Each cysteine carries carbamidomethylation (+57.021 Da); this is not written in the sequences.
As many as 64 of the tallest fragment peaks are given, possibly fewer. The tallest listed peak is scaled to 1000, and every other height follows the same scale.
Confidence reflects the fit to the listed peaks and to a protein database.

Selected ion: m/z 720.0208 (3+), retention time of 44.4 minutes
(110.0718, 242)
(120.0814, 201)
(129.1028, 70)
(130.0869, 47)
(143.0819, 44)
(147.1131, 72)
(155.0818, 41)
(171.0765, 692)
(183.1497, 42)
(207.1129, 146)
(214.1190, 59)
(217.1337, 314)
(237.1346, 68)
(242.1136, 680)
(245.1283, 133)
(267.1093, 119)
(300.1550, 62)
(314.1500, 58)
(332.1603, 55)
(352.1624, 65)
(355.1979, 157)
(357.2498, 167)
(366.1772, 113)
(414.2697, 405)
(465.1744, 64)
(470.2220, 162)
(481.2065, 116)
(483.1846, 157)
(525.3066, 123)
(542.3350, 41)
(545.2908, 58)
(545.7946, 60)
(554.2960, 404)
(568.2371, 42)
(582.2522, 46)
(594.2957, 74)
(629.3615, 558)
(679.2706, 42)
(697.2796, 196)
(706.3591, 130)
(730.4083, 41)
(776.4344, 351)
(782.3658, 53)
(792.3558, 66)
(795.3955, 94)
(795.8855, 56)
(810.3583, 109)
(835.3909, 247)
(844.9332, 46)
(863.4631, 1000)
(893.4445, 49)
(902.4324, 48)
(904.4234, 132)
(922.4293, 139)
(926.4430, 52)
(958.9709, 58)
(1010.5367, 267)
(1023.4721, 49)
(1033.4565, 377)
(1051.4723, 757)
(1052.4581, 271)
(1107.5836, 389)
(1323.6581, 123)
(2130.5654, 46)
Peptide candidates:
* (ac)-GAALDVHESEPFSFSQGPLK, 99%
Elemental formula: C97H144N24O32; Intensity explained: 86%; Species: Homo sapiens; Neutral mass: 2157.041 Da
Explained peaks:
110.0718: imm H
120.0814: imm F
129.1028: y1-18
130.0869: y1-17
143.0819: a2
147.1131: y1
155.0818: internal GP
171.0765: b2
214.1190: a3
217.1337: internal PF-28
237.1346: internal VH
242.1136: b3
245.1283: internal PF
267.1093: internal HE
300.1550: internal ALD
314.1500: internal PFS-18
332.1603: internal PFS
352.1624: internal DVH
355.1979: b4
357.2498: y3
366.1772: internal VHE
414.2697: y4
470.2220: b5
481.2065: internal DVHE
483.1846: internal HESE
525.3066: y5-17
542.3350: y5
545.2908: y10-18(2+)
545.7946: y10-18(2+) M+1
554.2960: y10(2+)
629.3615: y6
706.3591: b7
776.4344: y7
835.3909: b8
863.4631: y8
902.4324: y16(2+)
904.4234: b9-18
922.4293: b9
958.9709: y17(2+)
1010.5367: y9
1023.4721: a10
1033.4565: b10-18
1051.4723: b10
1107.5836: y10
1323.6581: y12

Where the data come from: Species sampled: Homo sapiens. Proteins were digested with trypsin. Fragmentation used: HCD.